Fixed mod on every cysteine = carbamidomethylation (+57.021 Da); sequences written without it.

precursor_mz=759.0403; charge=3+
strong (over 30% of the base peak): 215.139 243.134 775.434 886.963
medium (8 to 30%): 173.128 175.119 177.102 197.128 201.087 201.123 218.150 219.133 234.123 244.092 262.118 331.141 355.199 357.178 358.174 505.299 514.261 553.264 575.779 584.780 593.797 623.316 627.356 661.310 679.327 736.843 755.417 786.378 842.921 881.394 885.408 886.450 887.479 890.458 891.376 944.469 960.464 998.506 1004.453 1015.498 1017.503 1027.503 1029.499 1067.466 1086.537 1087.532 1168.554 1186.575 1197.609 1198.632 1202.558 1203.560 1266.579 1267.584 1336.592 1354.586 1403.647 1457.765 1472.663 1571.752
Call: LENFSIVDCGLHDGGGVSSLAK
Match probability: 99%
Close rivals: none close
Modifications: only the fixed ones
Formula: C97H155N27O34S
Bond coverage: 12 of 21
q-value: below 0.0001
Observed mass: 2274.099 Da
Order not fixed by the main ion series: L1-E2, F4-S5, G10-L11, G14-V17, S18-L20, A21-K22
Fragment ions: {"215.139": "a2", "243.134": "b2", "775.434": "y9", "234.123": "internal-NF-28", "218.150": "y2", "201.123": "y2-17", "331.141": "internal-CGL", "786.378": "y16^2", "890.458": "y10", "1472.663": "y15", "357.178": "b3", "679.327": "y14^2", "505.299": "y5", "1197.609": "y13", "1571.752": "y16", "262.118": "internal-NF", "736.843": "y15^2", "842.921": "y17^2", "244.092": "internal-EN", "514.261": "y11^2"}

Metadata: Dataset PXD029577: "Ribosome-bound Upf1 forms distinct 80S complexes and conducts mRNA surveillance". The origin of the sample is Saccharomyces cerevisiae. RNase I-digested lysates; anti-FLAG immunopurification of ribosomes; sucrose cushion pelleting; short SDS-PAGE, in-gel trypsin digestion; nanoLC C18 reversed-phase, 60 min gradient; data-dependent HCD MS/MS on Orbitrap Fusion Lumos or Q Exactive. Sample conditions: method: Orbitrap Fusion Lumos, C-terminal FLAG tag dataset. Peptides were produced with trypsin as the protease.